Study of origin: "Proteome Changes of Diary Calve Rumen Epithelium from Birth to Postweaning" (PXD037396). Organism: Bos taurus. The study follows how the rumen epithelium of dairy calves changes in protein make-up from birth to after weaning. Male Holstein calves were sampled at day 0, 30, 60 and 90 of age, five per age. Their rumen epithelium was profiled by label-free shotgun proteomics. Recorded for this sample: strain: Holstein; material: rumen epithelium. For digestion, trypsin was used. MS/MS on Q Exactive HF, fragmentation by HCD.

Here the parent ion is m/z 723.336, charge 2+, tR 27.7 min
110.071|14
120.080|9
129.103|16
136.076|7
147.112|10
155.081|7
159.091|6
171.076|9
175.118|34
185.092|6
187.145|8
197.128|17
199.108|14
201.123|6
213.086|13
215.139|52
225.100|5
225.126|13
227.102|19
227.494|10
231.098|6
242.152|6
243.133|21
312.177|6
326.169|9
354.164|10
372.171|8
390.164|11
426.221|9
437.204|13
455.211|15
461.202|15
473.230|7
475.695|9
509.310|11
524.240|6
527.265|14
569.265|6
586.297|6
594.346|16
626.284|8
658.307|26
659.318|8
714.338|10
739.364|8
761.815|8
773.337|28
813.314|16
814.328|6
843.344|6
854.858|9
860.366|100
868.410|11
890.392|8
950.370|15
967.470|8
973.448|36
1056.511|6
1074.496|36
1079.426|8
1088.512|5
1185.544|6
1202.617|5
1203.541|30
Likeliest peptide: ELETLSDMTGGHR - 99%
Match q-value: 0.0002 | Neutral mass: 1444.657 Da | Residues the ladder does not order: E1-L2
Peaks accounted for:
ion	m/z
immonium H	110.071
y1	175.118
internal LS	201.123
internal ET-H2O	213.086
a2	215.139
b2-H2O	225.126
internal ET	231.098
b2	243.133
y2	312.177
b3-H2O	354.164
b3	372.171
y4	426.221
b4-H2O	455.211
y5	527.265
y6	658.307
precursor-H2O 2+	714.338
y7	773.337
y8-NH3	843.344
y8	860.366
y9	973.448
y10	1074.496
y11	1203.541